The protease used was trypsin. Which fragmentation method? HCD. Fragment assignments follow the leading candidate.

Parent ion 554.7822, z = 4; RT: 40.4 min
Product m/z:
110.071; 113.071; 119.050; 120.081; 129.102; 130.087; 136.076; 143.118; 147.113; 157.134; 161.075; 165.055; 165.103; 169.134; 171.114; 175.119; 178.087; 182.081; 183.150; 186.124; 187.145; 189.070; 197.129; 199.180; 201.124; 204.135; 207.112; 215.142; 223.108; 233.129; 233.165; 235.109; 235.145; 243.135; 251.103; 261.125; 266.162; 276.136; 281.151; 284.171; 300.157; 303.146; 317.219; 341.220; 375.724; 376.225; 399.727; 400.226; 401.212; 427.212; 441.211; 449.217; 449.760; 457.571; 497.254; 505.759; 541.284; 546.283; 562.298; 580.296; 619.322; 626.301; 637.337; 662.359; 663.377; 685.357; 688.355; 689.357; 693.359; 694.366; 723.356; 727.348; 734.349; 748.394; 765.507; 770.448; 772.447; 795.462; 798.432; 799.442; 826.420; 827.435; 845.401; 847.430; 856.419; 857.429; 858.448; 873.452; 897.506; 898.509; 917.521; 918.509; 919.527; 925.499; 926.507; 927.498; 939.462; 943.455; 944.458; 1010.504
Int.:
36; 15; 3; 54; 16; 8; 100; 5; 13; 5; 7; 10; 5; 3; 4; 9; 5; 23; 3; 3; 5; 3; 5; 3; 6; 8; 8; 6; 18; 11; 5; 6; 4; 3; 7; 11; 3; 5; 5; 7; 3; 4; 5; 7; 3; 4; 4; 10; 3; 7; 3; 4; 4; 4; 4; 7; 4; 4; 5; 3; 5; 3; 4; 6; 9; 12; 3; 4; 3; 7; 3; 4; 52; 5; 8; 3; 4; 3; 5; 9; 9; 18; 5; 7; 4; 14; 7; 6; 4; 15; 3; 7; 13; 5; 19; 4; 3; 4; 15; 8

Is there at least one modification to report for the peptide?
No modification to report.

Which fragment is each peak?
136.076 is Y immonium, 120.081 is F immonium, 734.349 is b6, 110.071 is H immonium, 129.102 is y1-H2O, 147.113 is y1, 685.357 is y11^2, 1010.504 is y8, 130.087 is y1-NH3, 847.430 is b7, 505.759 is y8^2, 284.171 is y2, 873.452 is y7, 562.298 is b4, 619.322 is b5, 497.254 is int(PYVH), 546.283 is y9-H2O^2, 856.419 is y7-NH3, 303.146 is b2-NH3, 449.217 is b3, 300.157 is int(ELG), 266.162 is y2-H2O

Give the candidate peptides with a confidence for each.
- YRELGDLPYVHEEAIFHK | 99%

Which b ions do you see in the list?
b3, b4, b5, b6 and b7.

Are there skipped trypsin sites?
missed=1; after R2.

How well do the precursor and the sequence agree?
Error -2.9 ppm vs. calculated m/z 554.7838.

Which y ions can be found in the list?
y1, y2, y7, y8 and y11.